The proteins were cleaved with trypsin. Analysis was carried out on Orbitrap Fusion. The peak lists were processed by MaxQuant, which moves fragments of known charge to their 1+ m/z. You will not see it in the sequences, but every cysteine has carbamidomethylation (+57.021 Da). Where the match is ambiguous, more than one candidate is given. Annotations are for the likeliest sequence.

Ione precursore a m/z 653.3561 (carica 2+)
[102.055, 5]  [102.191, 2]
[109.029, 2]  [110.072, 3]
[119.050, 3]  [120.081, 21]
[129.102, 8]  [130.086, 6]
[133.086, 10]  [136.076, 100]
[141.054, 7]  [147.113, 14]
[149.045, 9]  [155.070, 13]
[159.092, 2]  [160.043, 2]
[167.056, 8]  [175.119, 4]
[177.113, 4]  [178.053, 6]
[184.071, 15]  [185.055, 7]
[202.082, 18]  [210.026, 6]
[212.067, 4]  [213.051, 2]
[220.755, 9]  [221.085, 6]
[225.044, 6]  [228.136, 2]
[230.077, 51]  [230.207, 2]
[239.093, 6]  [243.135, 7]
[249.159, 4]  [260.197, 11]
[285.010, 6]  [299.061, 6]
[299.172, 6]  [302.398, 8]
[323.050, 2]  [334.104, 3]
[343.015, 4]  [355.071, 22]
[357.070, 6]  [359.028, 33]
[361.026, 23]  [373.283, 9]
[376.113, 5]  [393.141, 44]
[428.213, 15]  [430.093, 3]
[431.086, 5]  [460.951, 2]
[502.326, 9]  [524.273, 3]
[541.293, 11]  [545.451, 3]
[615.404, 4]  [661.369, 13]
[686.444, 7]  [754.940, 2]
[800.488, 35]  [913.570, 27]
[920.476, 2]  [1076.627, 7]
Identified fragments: 147.113 -> y1+ +K, 260.197 -> y2+ +L, 373.283 -> y3+ +I, 502.326 -> y4+ +E, 615.404 -> y5+ +L, 686.444 -> y6+ +A, 800.488 -> y7+ +N, 913.570 -> y8+ +L, 1076.627 -> y9+ +Y, 230.077 -> b2+ +ND, 393.141 -> b3+ +Y, 129.102 -> y1-H2O+, 130.086 -> y1-NH3+, 212.067 -> b2-H2O+, 213.051 -> b2-NH3+, 376.113 -> b3-NH3+, 202.082 -> a2+, 228.136 -> internal LN, 243.135 -> internal LE, 299.172 -> internal LNA, 428.213 -> internal NALE, 102.055 -> E immonium, 136.076 -> Y immonium
Peptide call: NDYLNALEILK
Certainty: 99%
Modified residues: none
Theoretical neutral mass: 1304.6976 Da
Error: +0.0 ppm
Explained intensity: 56%
Backbone bonds with an ion: 9 of 10
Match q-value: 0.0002